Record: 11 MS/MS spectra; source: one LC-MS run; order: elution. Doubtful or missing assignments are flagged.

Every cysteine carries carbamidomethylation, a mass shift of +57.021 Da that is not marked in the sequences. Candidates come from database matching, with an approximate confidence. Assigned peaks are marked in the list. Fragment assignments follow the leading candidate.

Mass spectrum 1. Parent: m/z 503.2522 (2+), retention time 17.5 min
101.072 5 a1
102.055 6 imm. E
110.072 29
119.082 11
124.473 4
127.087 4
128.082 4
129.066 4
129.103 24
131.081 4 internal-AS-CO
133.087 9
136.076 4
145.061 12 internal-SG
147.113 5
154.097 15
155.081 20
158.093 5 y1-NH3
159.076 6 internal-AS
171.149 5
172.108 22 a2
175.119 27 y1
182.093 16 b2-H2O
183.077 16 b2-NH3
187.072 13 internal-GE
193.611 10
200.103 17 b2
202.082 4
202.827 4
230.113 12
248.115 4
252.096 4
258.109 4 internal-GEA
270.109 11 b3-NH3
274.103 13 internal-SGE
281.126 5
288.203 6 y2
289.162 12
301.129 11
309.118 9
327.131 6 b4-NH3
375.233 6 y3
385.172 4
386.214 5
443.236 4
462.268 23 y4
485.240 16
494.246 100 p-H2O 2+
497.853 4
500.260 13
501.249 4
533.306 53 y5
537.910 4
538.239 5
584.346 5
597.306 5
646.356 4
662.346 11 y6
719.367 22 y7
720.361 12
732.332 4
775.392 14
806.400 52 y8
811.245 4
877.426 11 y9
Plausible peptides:
1. QASGEASSLR - 0.99
Modified residues: none
Theoretical neutral mass: 1004.4887 Da
Mass error: +1.2 ppm
Backbone bonds with an ion: 9 of 9
Neutral mass: 1004.490 Da

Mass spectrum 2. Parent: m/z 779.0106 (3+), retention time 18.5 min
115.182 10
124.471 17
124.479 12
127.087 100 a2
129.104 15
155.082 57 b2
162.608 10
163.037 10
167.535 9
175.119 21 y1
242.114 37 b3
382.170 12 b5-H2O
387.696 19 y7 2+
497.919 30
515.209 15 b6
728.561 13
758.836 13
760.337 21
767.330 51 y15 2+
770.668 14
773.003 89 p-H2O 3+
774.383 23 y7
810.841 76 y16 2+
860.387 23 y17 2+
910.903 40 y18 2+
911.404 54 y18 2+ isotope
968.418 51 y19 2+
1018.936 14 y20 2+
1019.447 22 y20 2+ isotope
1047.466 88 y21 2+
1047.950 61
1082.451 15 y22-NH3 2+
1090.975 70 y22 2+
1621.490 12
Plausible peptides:
1. GPSGTDTVSGQSNSGNN[Deamidated]GNNGKER - 0.65
2. GPSGTDTVSGQSN[Deamidated]SGNNGNNGKER - 0.10
3. GPSGTDTVSGQSNSGN[Deamidated]NGNNGKER - 0.05
4. GPSGTDTVSGQ[Deamidated]SNSGNNGNNGKER - 0.05
Neutral mass: 2334.010 Da

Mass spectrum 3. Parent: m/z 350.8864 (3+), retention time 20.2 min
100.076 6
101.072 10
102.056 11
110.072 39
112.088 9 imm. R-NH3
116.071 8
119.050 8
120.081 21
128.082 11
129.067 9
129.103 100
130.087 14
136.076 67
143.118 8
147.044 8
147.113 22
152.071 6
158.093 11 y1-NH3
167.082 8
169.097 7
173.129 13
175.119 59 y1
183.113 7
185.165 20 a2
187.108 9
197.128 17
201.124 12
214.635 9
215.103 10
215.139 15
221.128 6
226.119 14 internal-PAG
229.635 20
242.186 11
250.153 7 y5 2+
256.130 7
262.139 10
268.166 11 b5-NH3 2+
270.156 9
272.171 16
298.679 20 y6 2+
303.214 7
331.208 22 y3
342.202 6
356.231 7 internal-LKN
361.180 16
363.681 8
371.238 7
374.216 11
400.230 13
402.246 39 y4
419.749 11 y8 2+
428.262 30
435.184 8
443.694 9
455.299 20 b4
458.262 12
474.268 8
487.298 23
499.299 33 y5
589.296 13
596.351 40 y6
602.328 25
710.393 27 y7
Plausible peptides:
1. VLKNPPAGVR - 0.99
Modified residues: none
Theoretical neutral mass: 1049.6346 Da
Mass error: +2.7 ppm
Backbone bonds with an ion: 7 of 9
Neutral mass: 1049.637 Da

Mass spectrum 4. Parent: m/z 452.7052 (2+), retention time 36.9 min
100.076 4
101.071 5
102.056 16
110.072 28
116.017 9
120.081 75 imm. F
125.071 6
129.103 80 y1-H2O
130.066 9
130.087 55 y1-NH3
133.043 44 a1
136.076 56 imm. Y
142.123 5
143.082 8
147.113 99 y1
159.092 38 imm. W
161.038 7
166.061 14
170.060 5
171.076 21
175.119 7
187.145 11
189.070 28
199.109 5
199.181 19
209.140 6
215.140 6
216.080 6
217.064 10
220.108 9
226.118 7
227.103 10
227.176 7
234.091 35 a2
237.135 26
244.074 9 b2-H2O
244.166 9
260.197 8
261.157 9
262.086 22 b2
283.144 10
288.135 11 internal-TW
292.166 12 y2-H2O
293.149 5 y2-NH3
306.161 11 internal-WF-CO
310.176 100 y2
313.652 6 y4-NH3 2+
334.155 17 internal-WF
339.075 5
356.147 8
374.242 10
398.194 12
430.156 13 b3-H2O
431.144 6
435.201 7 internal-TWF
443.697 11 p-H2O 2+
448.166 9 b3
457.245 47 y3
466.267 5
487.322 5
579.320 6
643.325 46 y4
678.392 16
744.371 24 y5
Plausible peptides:
1. CTWFYK - 0.99
Modified residues: only the fixed ones
Theoretical neutral mass: 903.3949 Da
Mass error: +1.0 ppm
Backbone bonds with an ion: 5 of 5
Neutral mass: 903.396 Da

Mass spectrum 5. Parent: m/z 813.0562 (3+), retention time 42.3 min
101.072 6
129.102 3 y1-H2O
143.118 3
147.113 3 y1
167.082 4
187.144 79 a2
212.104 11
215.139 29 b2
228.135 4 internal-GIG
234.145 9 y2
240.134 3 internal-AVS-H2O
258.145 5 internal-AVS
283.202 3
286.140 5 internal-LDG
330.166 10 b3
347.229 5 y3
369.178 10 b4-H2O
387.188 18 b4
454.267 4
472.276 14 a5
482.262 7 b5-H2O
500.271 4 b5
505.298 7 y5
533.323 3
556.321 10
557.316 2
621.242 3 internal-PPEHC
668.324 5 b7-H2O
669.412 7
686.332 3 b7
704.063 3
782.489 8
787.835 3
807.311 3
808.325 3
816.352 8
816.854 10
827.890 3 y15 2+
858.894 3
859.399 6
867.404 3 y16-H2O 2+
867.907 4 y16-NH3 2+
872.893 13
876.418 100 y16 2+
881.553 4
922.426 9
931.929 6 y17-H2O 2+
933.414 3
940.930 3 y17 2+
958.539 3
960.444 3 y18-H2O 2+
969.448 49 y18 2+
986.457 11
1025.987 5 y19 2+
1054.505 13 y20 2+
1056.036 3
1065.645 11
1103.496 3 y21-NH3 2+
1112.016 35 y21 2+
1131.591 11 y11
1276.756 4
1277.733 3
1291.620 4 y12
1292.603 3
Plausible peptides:
1. TLDGIGEPPEHCPETEAVSALSK - 0.99
Modified residues: only the fixed ones
Theoretical neutral mass: 2436.1479 Da
Mass error: -0.5 ppm
Backbone bonds with an ion: 13 of 22
Neutral mass: 2436.147 Da

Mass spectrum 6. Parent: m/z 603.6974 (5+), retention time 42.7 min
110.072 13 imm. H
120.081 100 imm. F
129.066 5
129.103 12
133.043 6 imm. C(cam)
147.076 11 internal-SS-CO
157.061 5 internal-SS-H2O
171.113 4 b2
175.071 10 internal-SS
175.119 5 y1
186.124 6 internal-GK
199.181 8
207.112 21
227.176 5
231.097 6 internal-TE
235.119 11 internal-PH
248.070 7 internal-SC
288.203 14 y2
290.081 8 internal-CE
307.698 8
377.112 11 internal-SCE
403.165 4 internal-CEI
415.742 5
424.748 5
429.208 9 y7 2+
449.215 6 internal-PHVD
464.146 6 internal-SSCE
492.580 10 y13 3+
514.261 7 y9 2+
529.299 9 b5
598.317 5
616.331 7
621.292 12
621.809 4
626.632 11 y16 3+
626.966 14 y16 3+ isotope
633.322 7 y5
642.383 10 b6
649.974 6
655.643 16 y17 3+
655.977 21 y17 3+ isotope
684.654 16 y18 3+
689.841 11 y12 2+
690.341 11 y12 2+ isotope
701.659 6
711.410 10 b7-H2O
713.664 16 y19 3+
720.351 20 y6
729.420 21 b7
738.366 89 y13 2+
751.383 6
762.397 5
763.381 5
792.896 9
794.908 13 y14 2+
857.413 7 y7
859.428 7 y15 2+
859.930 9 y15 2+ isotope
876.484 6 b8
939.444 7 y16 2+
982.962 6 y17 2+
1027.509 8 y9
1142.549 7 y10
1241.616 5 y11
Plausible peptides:
1. LGKTELSFSSSCEIPHVDGLHSSEELR - 0.99
Modified residues: only the fixed ones
Theoretical neutral mass: 3013.4451 Da
Mass error: +1.8 ppm
Backbone bonds with an ion: 20 of 26
Neutral mass: 3013.451 Da

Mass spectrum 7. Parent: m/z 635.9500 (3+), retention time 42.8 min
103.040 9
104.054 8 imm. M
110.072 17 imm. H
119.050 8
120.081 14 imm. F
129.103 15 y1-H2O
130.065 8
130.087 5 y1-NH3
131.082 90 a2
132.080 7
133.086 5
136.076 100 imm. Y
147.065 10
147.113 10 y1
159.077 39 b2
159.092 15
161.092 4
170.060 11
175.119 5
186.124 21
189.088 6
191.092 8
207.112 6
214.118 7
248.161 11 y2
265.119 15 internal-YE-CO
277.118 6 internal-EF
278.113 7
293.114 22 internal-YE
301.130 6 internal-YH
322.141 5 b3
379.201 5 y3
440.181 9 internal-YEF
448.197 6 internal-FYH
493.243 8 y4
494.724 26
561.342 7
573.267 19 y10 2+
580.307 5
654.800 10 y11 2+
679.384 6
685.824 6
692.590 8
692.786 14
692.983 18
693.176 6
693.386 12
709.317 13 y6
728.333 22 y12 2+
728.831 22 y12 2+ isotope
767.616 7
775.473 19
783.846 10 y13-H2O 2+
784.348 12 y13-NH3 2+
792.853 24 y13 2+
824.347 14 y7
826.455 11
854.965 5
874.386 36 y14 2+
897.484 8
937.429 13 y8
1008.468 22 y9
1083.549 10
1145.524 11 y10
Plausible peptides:
1. SAYEFYHALDSENMTK - 0.99
Modified residues: none
Theoretical neutral mass: 1904.8251 Da
Mass error: +1.6 ppm
Backbone bonds with an ion: 13 of 15
Neutral mass: 1904.828 Da

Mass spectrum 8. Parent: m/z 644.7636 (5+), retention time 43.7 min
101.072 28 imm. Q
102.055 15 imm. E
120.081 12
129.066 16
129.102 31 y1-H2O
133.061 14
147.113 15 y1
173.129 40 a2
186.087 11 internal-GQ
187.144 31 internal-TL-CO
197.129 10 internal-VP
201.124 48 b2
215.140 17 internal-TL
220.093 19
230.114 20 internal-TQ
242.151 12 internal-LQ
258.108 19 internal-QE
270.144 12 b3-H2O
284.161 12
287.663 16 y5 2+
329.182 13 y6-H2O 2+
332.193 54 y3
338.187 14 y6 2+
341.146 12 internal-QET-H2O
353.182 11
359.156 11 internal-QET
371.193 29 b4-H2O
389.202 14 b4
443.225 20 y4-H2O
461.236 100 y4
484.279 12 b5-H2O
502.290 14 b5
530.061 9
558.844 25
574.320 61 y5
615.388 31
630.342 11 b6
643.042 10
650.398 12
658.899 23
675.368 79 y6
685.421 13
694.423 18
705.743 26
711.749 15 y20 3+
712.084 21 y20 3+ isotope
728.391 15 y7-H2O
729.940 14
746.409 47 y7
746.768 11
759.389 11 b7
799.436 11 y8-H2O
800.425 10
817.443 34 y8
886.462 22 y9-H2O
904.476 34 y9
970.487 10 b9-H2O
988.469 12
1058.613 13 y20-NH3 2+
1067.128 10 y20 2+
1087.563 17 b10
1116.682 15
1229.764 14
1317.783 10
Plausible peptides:
1. LSSTLQETQVPPVKKPIVEQLSAATIEGQK - 0.90
Modified residues: none
Theoretical neutral mass: 3218.7762 Da
Mass error: +1.7 ppm
Backbone bonds with an ion: 14 of 29
Neutral mass: 3218.782 Da

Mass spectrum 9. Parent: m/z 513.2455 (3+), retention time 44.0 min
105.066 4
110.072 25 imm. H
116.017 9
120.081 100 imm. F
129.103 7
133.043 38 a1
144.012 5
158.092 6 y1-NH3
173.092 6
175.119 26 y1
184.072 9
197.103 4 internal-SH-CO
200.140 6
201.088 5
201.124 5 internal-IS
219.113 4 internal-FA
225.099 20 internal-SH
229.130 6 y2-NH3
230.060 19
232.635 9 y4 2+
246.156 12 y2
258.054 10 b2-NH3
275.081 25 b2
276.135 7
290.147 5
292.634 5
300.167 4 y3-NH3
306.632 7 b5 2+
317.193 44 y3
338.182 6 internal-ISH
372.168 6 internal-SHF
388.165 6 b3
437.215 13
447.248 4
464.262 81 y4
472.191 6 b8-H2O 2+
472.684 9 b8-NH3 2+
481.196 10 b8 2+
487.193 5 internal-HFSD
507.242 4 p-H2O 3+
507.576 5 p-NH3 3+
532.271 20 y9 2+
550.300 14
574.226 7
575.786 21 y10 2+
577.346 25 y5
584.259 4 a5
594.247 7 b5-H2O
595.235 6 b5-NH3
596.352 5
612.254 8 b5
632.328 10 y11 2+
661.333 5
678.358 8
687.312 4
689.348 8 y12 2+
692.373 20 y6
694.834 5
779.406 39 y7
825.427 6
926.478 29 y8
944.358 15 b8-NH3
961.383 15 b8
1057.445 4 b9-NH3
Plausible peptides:
1. CNISHFSDIFAAR - 0.99
Modified residues: only the fixed ones
Theoretical neutral mass: 1536.7143 Da
Mass error: +0.2 ppm
Backbone bonds with an ion: 12 of 12
Neutral mass: 1536.715 Da

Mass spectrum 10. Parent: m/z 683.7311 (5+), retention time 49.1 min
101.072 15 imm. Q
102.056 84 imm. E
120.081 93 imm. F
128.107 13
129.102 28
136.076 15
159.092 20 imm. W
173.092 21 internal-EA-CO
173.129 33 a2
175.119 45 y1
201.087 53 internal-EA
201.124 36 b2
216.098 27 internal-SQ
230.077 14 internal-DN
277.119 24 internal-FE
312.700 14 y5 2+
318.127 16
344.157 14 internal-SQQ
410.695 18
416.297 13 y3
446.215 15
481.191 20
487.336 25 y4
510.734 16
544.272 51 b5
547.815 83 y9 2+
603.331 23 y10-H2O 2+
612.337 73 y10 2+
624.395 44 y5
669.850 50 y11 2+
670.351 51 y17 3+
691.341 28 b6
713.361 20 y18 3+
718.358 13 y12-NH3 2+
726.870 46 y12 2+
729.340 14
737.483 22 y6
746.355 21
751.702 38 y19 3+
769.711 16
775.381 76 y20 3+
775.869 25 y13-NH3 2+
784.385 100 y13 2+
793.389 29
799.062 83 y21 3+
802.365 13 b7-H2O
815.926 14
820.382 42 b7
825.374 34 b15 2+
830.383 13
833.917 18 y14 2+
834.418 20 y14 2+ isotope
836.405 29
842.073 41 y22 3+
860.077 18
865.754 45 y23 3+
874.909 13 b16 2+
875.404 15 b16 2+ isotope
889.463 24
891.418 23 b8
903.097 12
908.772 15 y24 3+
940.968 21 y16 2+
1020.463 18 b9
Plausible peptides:
1. VTSQQFEAEAADEKDVVDNDEGNWLHAIKR - 0.99
Modified residues: none
Theoretical neutral mass: 3413.6124 Da
Mass error: +2.0 ppm
Backbone bonds with an ion: 23 of 29
Neutral mass: 3413.619 Da

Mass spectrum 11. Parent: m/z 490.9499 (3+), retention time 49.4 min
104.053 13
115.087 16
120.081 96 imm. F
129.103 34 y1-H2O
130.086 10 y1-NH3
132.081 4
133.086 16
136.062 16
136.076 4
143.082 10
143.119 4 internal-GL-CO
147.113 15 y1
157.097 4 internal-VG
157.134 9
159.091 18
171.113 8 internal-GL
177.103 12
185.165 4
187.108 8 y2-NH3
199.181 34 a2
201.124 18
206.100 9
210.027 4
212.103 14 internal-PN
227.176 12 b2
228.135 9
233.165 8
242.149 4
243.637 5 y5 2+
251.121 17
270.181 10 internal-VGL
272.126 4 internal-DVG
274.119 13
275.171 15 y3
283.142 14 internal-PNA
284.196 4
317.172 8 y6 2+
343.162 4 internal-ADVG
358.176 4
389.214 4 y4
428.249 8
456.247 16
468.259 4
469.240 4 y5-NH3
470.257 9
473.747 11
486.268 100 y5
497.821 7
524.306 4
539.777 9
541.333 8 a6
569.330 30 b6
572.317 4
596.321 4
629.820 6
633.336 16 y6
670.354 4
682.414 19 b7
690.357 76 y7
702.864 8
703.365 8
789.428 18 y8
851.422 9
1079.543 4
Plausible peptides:
1. LIADVGLVGFPNAGK - 0.99
Modified residues: none
Theoretical neutral mass: 1469.8242 Da
Mass error: +2.5 ppm
Backbone bonds with an ion: 9 of 14
Neutral mass: 1469.828 Da

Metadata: The analysed material came from Homo sapiens. Recorded for this sample: strain: HEK293T; medium: DMEM with 10% fetal calf serum and 2 mM glutamine; method: Q Exactive, HCD, label-free. Protease: trypsin. The peptide ions were fragmented by HCD.